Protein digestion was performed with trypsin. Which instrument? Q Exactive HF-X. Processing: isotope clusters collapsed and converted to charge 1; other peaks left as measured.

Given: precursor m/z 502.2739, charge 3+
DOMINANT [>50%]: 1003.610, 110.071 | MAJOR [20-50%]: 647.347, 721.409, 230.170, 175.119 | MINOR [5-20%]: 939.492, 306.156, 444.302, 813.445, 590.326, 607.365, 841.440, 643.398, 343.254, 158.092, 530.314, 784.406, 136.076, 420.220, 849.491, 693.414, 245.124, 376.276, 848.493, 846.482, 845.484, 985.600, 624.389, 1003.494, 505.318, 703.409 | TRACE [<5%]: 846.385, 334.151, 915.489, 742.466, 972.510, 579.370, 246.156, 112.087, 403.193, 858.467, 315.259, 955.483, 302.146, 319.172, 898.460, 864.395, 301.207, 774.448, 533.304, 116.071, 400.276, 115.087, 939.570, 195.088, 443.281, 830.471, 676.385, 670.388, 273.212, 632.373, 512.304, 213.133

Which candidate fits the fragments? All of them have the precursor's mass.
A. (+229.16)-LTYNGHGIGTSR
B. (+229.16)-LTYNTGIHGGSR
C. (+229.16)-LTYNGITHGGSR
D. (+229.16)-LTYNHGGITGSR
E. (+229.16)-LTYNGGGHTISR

Best fit: D
Compare the matched b and y ions: 12 for A, 8 for B, 8 for C, 14 for D and 7 for E.

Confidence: 99%
Fragment annotation:
110.07,immonium H
112.09,immonium R-NH3
136.08,immonium Y
158.09,y1-NH3
175.12,y1
195.09,HG internal
230.17,intact tag
245.12,y2-NH3
302.15,y3-NH3
315.26,a1
319.17,y3
343.25,b1
403.19,y4-NH3
420.22,y4
444.30,b2
533.30,y5
579.37,a3
590.33,y6
607.37,b3
647.35,y7
693.41,a4
721.41,b4
784.41,y8
830.47,a5
841.44,b5-NH3
858.47,b5
915.49,b6
955.48,b7-NH3
972.51,b7